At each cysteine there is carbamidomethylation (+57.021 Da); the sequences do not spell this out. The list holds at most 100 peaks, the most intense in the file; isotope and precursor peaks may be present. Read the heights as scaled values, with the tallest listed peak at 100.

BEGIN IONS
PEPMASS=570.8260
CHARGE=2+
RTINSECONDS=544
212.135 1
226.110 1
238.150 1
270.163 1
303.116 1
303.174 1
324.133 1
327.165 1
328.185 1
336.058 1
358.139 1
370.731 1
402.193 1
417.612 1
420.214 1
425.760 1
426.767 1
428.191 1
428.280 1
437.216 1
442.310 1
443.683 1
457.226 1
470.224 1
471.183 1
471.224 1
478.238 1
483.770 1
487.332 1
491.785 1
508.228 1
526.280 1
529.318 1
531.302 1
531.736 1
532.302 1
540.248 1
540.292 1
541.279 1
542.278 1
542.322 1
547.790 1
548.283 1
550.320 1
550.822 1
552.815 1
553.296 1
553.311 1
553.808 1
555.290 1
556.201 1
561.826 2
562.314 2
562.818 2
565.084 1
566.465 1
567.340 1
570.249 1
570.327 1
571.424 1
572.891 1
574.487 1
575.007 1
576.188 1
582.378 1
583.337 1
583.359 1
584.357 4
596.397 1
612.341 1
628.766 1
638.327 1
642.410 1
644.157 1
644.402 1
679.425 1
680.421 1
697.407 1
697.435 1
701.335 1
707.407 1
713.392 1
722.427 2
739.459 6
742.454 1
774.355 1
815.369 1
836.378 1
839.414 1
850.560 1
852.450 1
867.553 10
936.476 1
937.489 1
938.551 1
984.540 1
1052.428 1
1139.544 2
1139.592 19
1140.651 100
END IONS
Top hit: GTDKPLTRPR (prob. 60%); else another sequence or form (prob. 40%)
Observed mass: 1139.637 Da
Fragment assignments:
1140.651: p
867.553: y7
739.459: y6
562.818: p-NH3²⁺ M+1
562.314: p-NH3²⁺
722.427: y6-NH3
561.826: p-H2O²⁺
529.318: y4
483.770: b9²⁺
491.785: y8²⁺
425.760: y7-NH3²⁺
542.322: y9²⁺
852.450: b8-NH3
402.193: b4
713.392: b7
612.341: b6
642.410: y5
428.280: y3

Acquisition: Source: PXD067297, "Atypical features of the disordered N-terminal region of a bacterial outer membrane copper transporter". Source species: Caulobacter vibrioides NA1000. Sample conditions: strain: NA1000; medium: PYE. For digestion, trypsin was used. Tandem mass spectra were obtained on timsTOF Pro.